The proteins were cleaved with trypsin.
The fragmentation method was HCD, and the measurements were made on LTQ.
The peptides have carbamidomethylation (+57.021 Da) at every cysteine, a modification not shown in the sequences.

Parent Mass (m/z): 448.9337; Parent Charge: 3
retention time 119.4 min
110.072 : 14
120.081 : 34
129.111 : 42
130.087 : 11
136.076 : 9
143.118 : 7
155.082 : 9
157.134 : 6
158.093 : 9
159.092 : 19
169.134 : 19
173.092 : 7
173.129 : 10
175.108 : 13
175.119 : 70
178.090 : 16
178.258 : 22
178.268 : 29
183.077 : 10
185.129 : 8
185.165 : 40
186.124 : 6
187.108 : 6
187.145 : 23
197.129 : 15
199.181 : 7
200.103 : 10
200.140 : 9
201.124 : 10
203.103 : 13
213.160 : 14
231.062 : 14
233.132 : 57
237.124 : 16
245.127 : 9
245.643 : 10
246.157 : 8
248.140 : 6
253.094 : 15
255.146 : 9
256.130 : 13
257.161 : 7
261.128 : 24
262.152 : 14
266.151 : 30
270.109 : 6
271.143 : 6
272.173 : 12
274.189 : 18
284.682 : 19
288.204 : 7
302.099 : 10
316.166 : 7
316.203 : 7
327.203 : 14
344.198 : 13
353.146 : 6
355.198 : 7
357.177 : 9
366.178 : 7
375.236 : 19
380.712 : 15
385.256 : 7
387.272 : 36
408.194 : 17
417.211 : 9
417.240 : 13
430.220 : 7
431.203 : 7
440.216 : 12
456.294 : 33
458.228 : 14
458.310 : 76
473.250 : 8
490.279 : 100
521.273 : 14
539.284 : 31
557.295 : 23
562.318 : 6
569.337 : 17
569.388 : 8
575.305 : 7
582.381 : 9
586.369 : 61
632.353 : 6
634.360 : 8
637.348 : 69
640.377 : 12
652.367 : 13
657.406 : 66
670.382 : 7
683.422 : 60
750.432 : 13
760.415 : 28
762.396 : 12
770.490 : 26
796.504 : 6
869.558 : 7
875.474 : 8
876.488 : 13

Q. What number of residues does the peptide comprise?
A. It has 13 residues.

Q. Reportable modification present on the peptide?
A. No reportable modification.

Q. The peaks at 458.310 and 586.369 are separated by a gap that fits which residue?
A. The residue matching the gap of 128.059 is glutamine (Q), residue mass 128.059.

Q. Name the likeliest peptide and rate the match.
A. TTTATVLAQAIVR, near certain, 99%

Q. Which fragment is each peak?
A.
158.093,y1-NH3
175.108,a2
175.119,y1
203.103,b2
257.161,y2-NH3
271.143,int AQA
274.189,y2
357.177,b4-H2O
387.272,y3
458.228,b5-H2O
458.310,y4
557.295,b6-H2O
569.337,y5-NH3
575.305,b6
586.369,y5
640.377,y6-NH3
657.406,y6
670.382,b7-H2O
770.490,y7
869.558,y8

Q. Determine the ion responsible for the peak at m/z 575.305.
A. The peak at m/z 575.305 comes from b6, that is, the first 6 residues (TTTATV), charge 1+.